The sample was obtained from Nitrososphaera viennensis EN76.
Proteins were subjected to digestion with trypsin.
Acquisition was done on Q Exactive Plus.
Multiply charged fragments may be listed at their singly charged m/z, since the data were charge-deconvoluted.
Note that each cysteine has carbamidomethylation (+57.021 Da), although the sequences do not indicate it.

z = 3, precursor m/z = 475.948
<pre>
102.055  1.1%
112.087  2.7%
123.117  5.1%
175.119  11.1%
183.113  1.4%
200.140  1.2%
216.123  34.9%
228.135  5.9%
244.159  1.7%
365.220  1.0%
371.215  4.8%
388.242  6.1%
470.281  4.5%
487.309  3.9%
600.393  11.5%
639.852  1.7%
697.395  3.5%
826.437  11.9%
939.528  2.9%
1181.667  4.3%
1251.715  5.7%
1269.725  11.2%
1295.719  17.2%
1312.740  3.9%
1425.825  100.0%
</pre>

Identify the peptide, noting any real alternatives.
INLRAEELVGRR (prob. 99%)

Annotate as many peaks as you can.
- p, 1425.825
- y11-NH3, 1295.719
- b7, 826.437
- y5, 600.393
- y1, 175.119
- y3, 388.242
- b2, 228.135
- b11, 1251.715
- y3-NH3, 371.215
- p-NH3+++, 470.281
- y10-NH3, 1181.667
- y11, 1312.740
- y4, 487.309
- b6, 697.395
- b8, 939.528
- imm(R-NH3), 112.087
- y4++, 244.159
- a2, 200.140
- imm(E), 102.055
- y6++, 365.220

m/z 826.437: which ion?
It is b7 at m/z 826.437: the first 7 residues (INLRAEE), charge 1+.

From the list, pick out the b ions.
b2, b6, b7, b8 and b11.